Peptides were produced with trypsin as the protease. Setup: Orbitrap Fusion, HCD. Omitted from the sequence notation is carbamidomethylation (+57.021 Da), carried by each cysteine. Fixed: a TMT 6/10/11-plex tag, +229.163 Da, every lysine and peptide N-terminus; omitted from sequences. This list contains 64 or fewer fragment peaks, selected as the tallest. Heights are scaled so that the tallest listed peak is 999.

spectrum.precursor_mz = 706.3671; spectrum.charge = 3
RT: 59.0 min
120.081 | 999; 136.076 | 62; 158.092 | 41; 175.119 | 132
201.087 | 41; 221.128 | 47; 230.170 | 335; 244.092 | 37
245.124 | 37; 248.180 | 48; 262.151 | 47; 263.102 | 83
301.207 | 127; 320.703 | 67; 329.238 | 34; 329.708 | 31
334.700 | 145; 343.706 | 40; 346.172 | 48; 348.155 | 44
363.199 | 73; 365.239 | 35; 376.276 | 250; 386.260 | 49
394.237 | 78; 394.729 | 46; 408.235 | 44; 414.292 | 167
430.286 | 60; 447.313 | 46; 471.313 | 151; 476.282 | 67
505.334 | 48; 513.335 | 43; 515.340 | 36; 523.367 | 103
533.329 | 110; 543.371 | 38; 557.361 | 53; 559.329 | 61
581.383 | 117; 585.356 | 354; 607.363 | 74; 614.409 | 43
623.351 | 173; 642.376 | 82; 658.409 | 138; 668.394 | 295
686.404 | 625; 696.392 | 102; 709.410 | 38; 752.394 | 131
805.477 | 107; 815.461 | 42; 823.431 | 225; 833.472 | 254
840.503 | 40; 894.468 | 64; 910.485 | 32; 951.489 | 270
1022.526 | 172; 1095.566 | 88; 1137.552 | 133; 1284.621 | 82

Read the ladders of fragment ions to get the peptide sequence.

Since the precursor at m/z 706.3671 has charge 3+, its neutral mass is 2116.079 Da.

Reading the y ions from the C-terminus, with water plus a proton (19.018) as the start:
y1 175.119: +156.101 = R
y2 262.151: +87.032 = S
y3 363.199: +101.048 = T
y4 476.282: +113.083 = L/I
y5 623.351: +147.069 = F
y6 752.394: +129.043 = E
y7 823.431: +71.037 = A
y8 894.468: +71.037 = A
y9 951.489: +57.021 = G
y10 1022.526: +71.037 = A
y11 1137.552: +115.026 = D
y12 1284.621: +147.069 = F
The gap from the last y ion to the whole peptide (MH+) is 832.47, which corresponds to a gap (residues unknown)

From a start of one proton (1.007), the b ions read from the N-terminal end:
b1 301.207: +300.200 = A with the terminal +229.16
b2 414.292: +113.085 = L/I
b3 471.313: +57.021 = G
b4 585.356: +114.043 = N
b5 686.404: +101.048 = T
b6 833.472: +147.068 = F
b8 1095.566: +262.094 = possibly D + F, or M + M

Match: AIGNTFFDAGAAEFLTSR, calculated mass 2116.079 Da. The mass differences alone cannot distinguish L from I.

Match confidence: 99%
Fragment ions:
175.119	y1
262.151	y2
363.199	y3
476.282	y4
623.351	y5
752.394	y6
823.431	y7
894.468	y8
951.489	y9
1022.526	y10
1137.552	y11
1284.621	y12
301.207	b1
414.292	b2
471.313	b3
585.356	b4
686.404	b5
833.472	b6
1095.566	b8
158.092	y1-NH3
245.124	y2-NH3
346.172	y3-NH3
668.394	b5-H2O
815.461	b6-H2O
557.361	a4
658.409	a5
805.477	a6
201.087	int AE
244.092	int DAG
263.102	int FD
348.155	int AEF
120.081	F immonium
230.170	cleaved tag